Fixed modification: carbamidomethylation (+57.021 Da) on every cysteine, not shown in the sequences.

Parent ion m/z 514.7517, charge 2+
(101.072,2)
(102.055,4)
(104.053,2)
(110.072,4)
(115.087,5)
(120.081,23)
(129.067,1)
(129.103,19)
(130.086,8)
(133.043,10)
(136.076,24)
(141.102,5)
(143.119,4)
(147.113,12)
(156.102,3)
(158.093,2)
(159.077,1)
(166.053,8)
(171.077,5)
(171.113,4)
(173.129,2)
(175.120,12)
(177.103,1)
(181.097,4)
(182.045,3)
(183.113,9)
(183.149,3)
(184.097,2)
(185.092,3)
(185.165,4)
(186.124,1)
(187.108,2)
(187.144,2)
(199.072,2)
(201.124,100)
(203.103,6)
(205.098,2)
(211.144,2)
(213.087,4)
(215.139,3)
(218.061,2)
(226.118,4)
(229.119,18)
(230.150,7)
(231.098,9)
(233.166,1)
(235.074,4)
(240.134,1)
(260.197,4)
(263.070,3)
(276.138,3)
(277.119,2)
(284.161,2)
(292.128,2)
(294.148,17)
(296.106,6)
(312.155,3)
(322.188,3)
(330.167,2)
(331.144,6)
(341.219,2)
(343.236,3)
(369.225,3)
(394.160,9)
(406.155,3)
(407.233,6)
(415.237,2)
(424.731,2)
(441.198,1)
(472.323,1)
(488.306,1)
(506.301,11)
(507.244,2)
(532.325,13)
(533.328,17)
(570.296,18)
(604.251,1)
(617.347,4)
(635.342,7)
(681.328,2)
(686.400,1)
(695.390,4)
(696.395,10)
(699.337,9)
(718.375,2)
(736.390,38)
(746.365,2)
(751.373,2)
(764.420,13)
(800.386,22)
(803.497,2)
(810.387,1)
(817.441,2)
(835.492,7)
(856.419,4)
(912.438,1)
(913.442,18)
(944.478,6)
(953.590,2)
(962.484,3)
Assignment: DLTEYLM(+15.99)K, probability 99%
Theoretical neutral mass: 1027.4896 Da; Matched intensity: 52%; Backbone bonds with an ion: 6 of 7; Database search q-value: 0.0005; Measured neutral mass: 1027.489 Da
Annotation: 201.124: a2; 736.390: y6-CH4SO; 136.076: imm Y; 800.386: y6; 129.103: y1-H2O; 229.119: b2; 570.296: y4; 294.148: y2; 147.113: y1; 506.301: y4-CH4SO; 394.160: int(TEY); 699.337: y5; 130.086: y1-NH3; 635.342: y5-CH4SO; 230.150: y2-CH4SO; 407.233: y3; 102.055: imm E; 343.236: y3-CH4SO; 312.155: b3-H2O; 276.138: y2-H2O; 277.119: y2-NH3; 104.053: imm M; 507.244: int(LTEY); 330.167: b3; 681.328: y5-H2O; 441.198: b4-H2O

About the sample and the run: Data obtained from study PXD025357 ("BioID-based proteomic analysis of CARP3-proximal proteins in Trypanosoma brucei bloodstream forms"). organism=Trypanosoma brucei. Experimental condition: material: cells; time: bloodstream form. Protease for the digest: trypsin. Measured on Q Exactive. Where isotope peaks gave a fragment's charge, it was converted to its singly charged m/z.